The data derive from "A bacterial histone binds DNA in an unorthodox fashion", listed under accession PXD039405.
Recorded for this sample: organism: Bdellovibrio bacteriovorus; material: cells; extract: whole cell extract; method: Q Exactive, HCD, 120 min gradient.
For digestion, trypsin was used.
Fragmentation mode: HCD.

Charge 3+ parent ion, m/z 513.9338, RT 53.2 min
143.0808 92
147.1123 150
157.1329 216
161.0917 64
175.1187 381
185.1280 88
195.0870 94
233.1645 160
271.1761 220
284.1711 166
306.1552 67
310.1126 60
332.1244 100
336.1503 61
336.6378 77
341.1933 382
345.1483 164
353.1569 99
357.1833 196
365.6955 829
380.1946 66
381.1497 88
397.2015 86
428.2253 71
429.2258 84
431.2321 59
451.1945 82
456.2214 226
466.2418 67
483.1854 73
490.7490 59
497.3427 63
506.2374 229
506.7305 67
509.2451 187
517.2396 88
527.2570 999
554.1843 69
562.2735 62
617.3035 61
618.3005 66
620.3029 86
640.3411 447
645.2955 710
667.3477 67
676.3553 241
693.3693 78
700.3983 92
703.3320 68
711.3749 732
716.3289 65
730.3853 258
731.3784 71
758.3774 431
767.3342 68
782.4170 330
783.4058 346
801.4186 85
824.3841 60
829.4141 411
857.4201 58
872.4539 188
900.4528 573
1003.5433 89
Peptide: STGRDQLAAIADGHK, probability 99%
Precursor error: -0.4 ppm
Bond coverage: 11 of 14
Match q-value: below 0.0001
Source protein: Aconitate hydratase A (leuC, Q6MJJ3)
Protein positions: 280-294
Organism: Bdellovibrio bacteriovorus
Order not fixed by the main ion series: S1-T2, G3-D5
Annotated peaks: {"y(5)": 527.2570, "y(7)": 711.3749, "b(6)": 645.2955, "b(9)": 900.4528, "y(6)": 640.3411, "b(7)": 758.3774, "b(8)": 829.4141, "y(3)": 341.1933, "y(8)": 782.4170, "a(7)": 730.3853, "y(13)++": 676.3553, "y(4)": 456.2214, "internal LA-CO": 157.1329, "a(9)": 872.4539, "y(5)-H2O": 509.2451, "y(2)": 284.1711, "y(1)": 147.1123, "internal GH": 195.0870, "internal AA": 143.0808, "internal LA": 185.1280, "internal ADGH": 381.1497, "b(5)": 517.2396, "b(13)-NH3++": 620.3029, "a(8)": 801.4186, "y(7)-H2O": 693.3693, "y(13)-H2O++": 667.3477, "a(2)": 161.0917, "a(6)": 617.3035, "internal DGH": 310.1126}